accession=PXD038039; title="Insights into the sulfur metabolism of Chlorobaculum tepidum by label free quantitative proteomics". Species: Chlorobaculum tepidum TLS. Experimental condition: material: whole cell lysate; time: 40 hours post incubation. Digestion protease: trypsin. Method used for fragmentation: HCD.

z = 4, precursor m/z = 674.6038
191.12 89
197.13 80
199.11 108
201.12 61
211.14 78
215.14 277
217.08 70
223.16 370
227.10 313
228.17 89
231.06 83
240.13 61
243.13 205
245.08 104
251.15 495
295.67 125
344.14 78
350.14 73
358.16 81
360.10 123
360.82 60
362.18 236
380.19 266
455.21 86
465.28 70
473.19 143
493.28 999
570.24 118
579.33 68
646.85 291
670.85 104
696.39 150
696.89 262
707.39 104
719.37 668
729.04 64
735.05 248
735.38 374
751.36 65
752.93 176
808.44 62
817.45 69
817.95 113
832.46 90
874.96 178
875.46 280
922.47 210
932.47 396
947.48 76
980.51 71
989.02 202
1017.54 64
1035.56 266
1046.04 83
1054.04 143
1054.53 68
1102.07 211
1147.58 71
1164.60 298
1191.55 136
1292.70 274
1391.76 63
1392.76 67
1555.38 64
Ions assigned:
ion	m/z
internal PE-CO	199.11
internal IS	201.12
internal LP	211.14
internal LE-CO	215.14
internal DE-CO	217.08
a2	223.16
internal PE	227.10
internal VK	228.17
internal DD	231.06
internal LE	243.13
internal DE	245.08
b2	251.15
b5 2+	295.67
internal LDD	344.14
internal ELD	358.16
internal DDE	360.10
b3-H2O	362.18
b3	380.19
internal PELD	455.21
a4	465.28
internal ELDD	473.19
b4	493.28
internal PELDD	570.24
y4	579.33
y10 2+	646.85
y11 2+	696.39
y5	707.39
b6	719.37
y18 3+	735.05
y18 3+ 13C	735.38
y12 2+	752.93
y13-H2O 2+	808.44
y13 2+	817.45
y13 2+ 13C	817.95
b7	832.46
y14 2+	874.96
y14 2+ 13C	875.46
y7	922.47
y15 2+	932.47
b8	947.48
y16-NH3 2+	980.51
y16 2+	989.02
y8-H2O	1017.54
y8	1035.56
y18 2+	1102.07
y9-NH3	1147.58
y9	1164.60
b10	1191.55
y10	1292.70
y11	1391.76
y11 13C	1392.76
Match: HLELPELDDELVKEISQQRFEK
Chance of being right: 0.99
Chemical formula: C119H191N31O40 | Theoretical neutral mass: 2694.3865 Da | Matched intensity: 89% | Bonds covered: 16 of 21 | Organism: Chlorobaculum tepidum | Observed mass: 2694.386 Da | Order not shown by the fragments: H1-L2, S16-Q17, R19-K22